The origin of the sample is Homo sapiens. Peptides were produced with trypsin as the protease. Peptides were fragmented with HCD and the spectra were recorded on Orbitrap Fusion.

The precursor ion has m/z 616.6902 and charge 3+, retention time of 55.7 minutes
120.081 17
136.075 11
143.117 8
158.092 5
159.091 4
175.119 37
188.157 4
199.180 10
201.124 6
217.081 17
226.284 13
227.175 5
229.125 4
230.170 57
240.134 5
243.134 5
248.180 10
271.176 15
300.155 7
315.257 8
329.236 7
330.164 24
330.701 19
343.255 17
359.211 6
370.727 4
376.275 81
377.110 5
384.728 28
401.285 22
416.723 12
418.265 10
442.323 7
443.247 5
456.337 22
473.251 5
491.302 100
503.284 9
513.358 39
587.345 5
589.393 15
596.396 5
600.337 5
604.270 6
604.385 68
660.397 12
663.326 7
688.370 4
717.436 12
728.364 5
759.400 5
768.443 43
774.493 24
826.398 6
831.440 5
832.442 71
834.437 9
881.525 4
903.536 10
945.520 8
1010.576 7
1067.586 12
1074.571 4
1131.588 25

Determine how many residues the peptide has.
Peptide length = 13 residues.

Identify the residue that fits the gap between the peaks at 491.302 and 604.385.
Taking the difference yields 113.083, in agreement with leucine or isoleucine (L/I), residue mass 113.084.

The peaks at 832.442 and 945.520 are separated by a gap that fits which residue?
The match is leucine or isoleucine (L/I): gap 113.078, residue mass 113.084.

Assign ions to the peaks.
376.275 y1 +K(+229.16), 491.302 y2 +D, 604.385 y3 +I, 774.493 y5 +GL, 903.536 y6 +E, 343.255 b1 +(+229.16)-L, 456.337 b2 +L, 513.358 b3 +G, 660.397 b4 +M(+15.99), 832.442 b6 +GD, 945.520 b7 +I, 1074.571 b8 +E, 1131.588 b9 +G, 596.396 b4-CH4SO, 768.443 b6-CH4SO, 881.525 b7-CH4SO, 1010.576 b8-CH4SO, 1067.586 b9-CH4SO, 315.257 a1, 199.180 int LI-CO, 227.175 int LI, 243.134 int IE, 300.155 int IEG, 377.110 int GM(+15.99)GD, 230.170 whole tag

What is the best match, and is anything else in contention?
1) (+229.16)-LLGM(+15.99)GDIEGLIDK(+229.16) - 99%

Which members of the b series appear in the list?
b1, b2, b3, b4, b6, b7, b8 and b9.